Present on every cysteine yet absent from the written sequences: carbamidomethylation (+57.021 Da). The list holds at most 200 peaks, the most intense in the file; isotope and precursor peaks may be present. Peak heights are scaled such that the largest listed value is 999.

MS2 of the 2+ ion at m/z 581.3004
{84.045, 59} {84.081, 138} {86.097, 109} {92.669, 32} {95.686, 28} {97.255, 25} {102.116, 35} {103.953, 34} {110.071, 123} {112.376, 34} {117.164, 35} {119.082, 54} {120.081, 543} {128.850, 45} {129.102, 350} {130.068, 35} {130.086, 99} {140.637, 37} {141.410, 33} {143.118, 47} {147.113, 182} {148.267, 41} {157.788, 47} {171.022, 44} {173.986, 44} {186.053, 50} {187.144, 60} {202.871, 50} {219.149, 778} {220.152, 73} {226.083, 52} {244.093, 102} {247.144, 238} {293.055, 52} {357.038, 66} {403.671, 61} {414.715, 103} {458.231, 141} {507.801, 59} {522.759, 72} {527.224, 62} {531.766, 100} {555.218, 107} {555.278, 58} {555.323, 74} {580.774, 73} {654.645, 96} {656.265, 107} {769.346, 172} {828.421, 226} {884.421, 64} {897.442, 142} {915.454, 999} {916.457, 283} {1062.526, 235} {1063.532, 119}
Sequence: unassigned

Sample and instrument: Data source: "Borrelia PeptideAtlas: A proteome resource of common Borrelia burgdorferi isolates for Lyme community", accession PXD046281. In terms of species, the sample is from Borreliella burgdorferi. Recorded for this sample: run type: fraction series; strain: B31-5A4; extract: total proteome, high pH reversed-phase fractionation; fraction: fraction 13.